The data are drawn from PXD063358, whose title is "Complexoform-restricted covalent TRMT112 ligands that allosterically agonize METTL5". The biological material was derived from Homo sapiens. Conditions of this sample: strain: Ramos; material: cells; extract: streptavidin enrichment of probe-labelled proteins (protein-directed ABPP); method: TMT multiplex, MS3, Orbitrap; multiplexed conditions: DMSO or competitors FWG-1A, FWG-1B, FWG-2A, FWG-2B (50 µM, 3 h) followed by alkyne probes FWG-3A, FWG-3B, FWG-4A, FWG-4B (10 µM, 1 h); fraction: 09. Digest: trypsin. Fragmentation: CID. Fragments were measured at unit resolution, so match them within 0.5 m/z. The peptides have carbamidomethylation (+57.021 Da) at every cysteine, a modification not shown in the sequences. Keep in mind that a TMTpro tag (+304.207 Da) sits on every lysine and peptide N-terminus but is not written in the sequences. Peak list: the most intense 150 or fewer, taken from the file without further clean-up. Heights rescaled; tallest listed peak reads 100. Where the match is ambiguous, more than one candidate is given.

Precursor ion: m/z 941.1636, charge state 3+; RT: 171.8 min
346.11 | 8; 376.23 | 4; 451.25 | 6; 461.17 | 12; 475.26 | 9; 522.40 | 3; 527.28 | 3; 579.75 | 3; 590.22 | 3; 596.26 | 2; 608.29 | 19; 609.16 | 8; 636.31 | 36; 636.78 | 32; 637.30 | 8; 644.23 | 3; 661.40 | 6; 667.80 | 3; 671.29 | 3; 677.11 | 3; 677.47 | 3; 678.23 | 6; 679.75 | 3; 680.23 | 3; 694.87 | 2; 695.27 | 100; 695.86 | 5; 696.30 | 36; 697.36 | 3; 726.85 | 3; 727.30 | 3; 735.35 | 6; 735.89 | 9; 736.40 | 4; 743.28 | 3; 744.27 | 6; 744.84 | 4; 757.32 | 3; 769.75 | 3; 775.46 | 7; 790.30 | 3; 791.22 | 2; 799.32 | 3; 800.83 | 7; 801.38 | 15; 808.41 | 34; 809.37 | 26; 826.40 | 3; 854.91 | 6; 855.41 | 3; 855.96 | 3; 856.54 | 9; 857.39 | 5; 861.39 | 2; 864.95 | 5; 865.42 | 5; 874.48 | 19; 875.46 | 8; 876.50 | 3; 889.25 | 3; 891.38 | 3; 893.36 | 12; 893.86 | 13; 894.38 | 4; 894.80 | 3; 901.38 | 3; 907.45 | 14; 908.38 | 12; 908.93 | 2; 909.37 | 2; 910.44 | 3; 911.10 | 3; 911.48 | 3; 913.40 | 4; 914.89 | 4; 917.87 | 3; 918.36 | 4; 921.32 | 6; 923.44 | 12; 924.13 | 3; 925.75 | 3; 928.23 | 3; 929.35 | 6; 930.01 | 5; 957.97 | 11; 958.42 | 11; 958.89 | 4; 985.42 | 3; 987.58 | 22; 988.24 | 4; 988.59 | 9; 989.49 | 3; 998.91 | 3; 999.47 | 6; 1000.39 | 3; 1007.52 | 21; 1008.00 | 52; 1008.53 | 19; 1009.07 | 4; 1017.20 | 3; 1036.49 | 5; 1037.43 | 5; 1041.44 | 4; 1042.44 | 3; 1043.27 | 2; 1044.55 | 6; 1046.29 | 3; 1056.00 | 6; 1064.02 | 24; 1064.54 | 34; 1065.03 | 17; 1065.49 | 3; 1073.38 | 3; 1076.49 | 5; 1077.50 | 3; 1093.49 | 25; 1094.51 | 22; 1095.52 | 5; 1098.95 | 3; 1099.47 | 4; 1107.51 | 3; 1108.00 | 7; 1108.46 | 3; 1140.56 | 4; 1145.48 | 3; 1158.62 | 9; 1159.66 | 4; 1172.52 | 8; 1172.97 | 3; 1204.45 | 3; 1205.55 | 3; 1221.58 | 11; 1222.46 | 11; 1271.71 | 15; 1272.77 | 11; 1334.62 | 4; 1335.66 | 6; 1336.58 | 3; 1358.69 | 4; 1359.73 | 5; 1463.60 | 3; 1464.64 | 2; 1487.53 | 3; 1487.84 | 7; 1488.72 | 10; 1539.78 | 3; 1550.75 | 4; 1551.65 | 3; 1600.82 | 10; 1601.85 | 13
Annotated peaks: 695.27 is y6 | 1008.00 is b16^2 | 636.31 is b9^2 | 808.41 is y7 | 1064.54 is b17^2 | 1093.49 is y10 | 987.58 is b6 | 608.29 is y5 | 874.48 is b5 | 1271.71 is b9 | 801.38 is b12^2 | 907.45 is y8 | 893.86 is b14^2 | 461.17 is y4 | 1272.77 is b9 iso1 | 958.42 is b15^2 | 1221.58 is y11 | 1600.82 is b12 | 1158.62 is b8 | 735.89 is b11-18^2 or b11-17^2 | 475.26 is b2 | 346.11 is y3 | 875.46 is b5 iso1 | 609.16 is y5 iso1 | 1487.84 is b11 | 775.46 is b4 | 1044.55 is b7 | 661.40 is b3 | 1036.49 is y9 | 1159.66 is b8 iso1 | 1550.75 is y14 | 376.23 is b1 | 1358.69 is b10 | 1334.62 is y12 | 1551.65 is y14 iso1 | 1463.60 is y13 | 590.22 is y5-18 | 667.80 is y12^2 | 1464.64 is y13 iso1
Assignment: AVWNVLGNLSEIQGEVLSFDGNR 0.99
Chemical formula: C119[13C]7H198N32[15N]2O39
Precursor error: -1.5 ppm
Bond coverage: 20 of 22
Protein match: BAG family molecular chaperone regulator 5 (BAG5, Q9UL15)
Residues: 368-390
Protein's organism: Homo sapiens
Precursor neutral mass: 2820.469 Da
Order not shown by the fragments: G21-R23